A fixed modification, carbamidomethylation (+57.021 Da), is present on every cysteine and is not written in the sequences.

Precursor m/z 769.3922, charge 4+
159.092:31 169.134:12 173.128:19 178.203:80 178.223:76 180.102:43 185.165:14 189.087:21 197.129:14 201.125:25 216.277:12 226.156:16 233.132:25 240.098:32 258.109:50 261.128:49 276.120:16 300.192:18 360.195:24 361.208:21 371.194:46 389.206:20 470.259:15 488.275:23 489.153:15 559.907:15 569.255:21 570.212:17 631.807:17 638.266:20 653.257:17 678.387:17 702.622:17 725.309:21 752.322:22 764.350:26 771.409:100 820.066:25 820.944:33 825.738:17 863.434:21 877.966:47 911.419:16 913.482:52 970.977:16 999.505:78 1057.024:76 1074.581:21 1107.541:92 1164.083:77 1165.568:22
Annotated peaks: {"771.409": "y13 2+", "820.944": "y14 2+ +V", "877.966": "y15 2+ +N", "913.482": "y16 2+ +A", "999.505": "y18 2+ +GD", "1057.024": "y19 2+ +D", "1107.541": "y20 2+ +T", "1164.083": "y21 2+ +L", "189.087": "b2 +ST", "276.120": "b3 +S", "389.206": "b4 +I", "488.275": "b5 +V", "258.109": "b3-H2O", "371.194": "b4-H2O", "470.259": "b5-H2O", "361.208": "a4", "173.128": "SI-CO internal", "201.125": "SI internal", "233.132": "IM(ox)-CO internal", "261.128": "IM(ox) internal", "300.192": "SIV internal", "360.195": "VIM(ox) internal"}
ID: STSIVIM(ox)LTDGDANVGESRPEKIQENVR
Chance of being right: 90%
Alternatives: none
Modifications: oxidation on M7
Precursor error: +1.5 ppm
Matched intensity: 57%
Precursor neutral mass: 3073.540 Da

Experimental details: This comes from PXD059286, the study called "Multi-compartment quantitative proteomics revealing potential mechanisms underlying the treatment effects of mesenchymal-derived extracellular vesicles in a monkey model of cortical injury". Taxon: Macaca mulatta. Recorded for this sample: material: depleted plasma; health: cortical injury of primary motor cortex; time: 14 days after injury (before second infusion). Enzyme used for proteolysis: trypsin. MS instrument: Orbitrap Fusion Lumos | fragmentation: HCD.